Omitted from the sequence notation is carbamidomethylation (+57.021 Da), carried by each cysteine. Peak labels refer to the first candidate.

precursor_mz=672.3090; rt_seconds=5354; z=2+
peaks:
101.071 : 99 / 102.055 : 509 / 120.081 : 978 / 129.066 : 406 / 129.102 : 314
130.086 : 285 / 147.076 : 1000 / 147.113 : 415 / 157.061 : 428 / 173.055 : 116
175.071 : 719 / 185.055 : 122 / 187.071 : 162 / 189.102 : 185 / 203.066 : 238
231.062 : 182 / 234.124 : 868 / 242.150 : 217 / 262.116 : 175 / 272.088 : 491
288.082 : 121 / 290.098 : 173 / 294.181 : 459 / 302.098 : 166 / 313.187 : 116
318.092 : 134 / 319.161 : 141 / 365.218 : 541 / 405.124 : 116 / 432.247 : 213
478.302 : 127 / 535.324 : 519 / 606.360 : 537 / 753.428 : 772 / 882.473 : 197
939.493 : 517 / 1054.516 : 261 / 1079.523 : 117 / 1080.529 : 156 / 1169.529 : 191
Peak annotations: 147.11 -> y1, 294.18 -> y2, 365.22 -> y3, 478.30 -> y4, 535.32 -> y5, 606.36 -> y6, 753.43 -> y7, 882.47 -> y8, 939.49 -> y9, 1054.52 -> y10, 175.07 -> b2, 290.10 -> b3, 405.12 -> b4, 129.10 -> y1-H2O, 130.09 -> y1-NH3, 157.06 -> b2-H2O, 272.09 -> b3-H2O, 147.08 -> a2, 101.07 -> internal-AG-CO, 129.07 -> internal-AG, 173.06 -> internal-DG, 185.06 -> internal-SD-H2O, 187.07 -> internal-GE, 203.07 -> internal-SD, 231.06 -> internal-DD, 242.15 -> internal-AGL, 288.08 -> internal-DDG, 302.10 -> internal-DGE, 313.19 -> internal-AGLA, 318.09 -> internal-SDD, 102.06 -> immonium E, 120.08 -> immonium F
Putative IDs:
#1 SSDDGEFAGLAFK, 0.99
PTMs: none; Formula: C59H86N14O22; Share of listed intensity explained: 85%; Protein match: Elongation factor G (fusA, P56002); Protein positions: 303-315; Order not shown by the fragments: none

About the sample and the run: Recorded for this sample: organism: Helicobacter pylori. Digestion enzyme: trypsin.